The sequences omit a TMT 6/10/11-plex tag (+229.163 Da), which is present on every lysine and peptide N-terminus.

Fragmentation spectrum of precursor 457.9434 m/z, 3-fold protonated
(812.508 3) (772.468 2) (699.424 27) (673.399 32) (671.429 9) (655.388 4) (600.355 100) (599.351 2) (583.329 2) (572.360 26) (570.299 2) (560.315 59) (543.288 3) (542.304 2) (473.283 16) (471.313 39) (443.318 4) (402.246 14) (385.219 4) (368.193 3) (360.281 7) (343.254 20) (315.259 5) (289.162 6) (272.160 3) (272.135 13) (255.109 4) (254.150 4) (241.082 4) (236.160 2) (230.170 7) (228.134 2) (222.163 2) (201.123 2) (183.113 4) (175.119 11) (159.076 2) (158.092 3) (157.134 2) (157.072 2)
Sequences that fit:
1. LQEVLSAINR: 99%
Mods: only the fixed ones
Chemical formula: C57[13C]4H107N16[15N]O18
Precursor error: -0.1 ppm
Matched intensity: 94%
Bonds covered: 9 of 9
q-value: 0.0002
Measured neutral mass: 1370.808 Da
Order taken from the database: none
What each peak is: 175.119 y1, 289.162 y2, 402.246 y3, 473.283 y4, 560.315 y5, 673.399 y6, 772.468 y7, 343.254 b1, 471.313 b2, 600.355 b3, 699.424 b4, 812.508 b5, 158.092 y1-NH3, 272.135 y2-NH3, 385.219 y3-NH3, 542.304 y5-H2O, 543.288 y5-NH3, 655.388 y6-H2O, 583.329 b3-NH3, 315.259 a1, 443.318 a2, 572.360 a3, 671.429 a4, 159.076 int. SA, 183.113 int. LS-H2O, 201.123 int. LS, 228.134 int. IN, 254.150 int. LSA-H2O, 272.160 int. LSA, 230.170 tag ion

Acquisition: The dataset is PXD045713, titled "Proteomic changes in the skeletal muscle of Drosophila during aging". The sample analysed here came from Drosophila melanogaster. Conditions of this sample: run type: fraction series; strain: w1118; material: thorax (skeletal muscle), male; mixed conditions: age 1 week and 8 weeks; fraction: 13. Digestion: trypsin. Mass spectrometer: Orbitrap Fusion. Fragmentation method: HCD.